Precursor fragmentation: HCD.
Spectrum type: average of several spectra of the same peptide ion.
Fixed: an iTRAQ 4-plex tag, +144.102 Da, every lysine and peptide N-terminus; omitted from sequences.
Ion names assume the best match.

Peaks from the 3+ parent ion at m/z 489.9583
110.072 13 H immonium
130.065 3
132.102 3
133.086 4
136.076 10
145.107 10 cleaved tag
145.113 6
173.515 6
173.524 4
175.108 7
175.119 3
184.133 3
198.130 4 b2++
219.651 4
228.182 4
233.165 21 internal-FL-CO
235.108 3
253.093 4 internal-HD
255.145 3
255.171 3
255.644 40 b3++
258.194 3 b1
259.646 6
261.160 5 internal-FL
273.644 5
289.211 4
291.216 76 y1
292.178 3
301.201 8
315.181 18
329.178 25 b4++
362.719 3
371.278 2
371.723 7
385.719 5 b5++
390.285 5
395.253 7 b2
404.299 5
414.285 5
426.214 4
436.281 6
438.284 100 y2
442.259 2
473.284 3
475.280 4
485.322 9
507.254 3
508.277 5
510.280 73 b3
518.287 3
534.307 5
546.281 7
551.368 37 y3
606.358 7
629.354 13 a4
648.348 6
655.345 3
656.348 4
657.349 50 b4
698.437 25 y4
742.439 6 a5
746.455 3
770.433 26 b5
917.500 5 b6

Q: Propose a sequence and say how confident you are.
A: {"LHDFLFLFK": "near certain, 99%"}

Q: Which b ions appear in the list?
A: b1, b2, b3, b4, b5 and b6.

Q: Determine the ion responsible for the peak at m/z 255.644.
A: The m/z 255.644 peak is b3++, meaning the first 3 residues (LHD), charge 2+.